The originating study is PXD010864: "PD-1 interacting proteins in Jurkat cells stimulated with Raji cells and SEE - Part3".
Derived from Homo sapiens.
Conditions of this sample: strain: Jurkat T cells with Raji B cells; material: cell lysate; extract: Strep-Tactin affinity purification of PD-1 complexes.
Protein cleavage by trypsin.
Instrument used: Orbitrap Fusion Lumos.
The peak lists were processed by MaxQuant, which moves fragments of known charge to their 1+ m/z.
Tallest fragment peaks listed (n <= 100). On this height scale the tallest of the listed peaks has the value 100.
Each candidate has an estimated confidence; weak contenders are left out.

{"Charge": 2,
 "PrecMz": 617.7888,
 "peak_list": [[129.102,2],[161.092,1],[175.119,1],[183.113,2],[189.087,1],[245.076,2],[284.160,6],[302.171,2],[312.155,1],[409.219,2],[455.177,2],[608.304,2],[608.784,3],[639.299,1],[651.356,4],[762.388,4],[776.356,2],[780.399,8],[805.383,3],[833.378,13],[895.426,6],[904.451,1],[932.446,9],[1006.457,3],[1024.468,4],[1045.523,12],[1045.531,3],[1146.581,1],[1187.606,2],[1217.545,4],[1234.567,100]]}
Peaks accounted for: 175.119: y1, 183.113: a2, 312.155: a3, 409.219: y3, 455.177: b4, 608.784: parent-H2O²⁺, 651.356: y5, 762.388: y6-H2O, 780.399: y6, 895.426: y7, 1006.457: y8-H2O, 1024.468: y8, 1234.567: parent
First choice: (pyro)-QVEDEKNSFR - 0.99
Error: +0.4 ppm | Backbone bonds with an ion: 6 of 9 | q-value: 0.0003 | Taxon: Homo sapiens | Observed mass: 1233.563 Da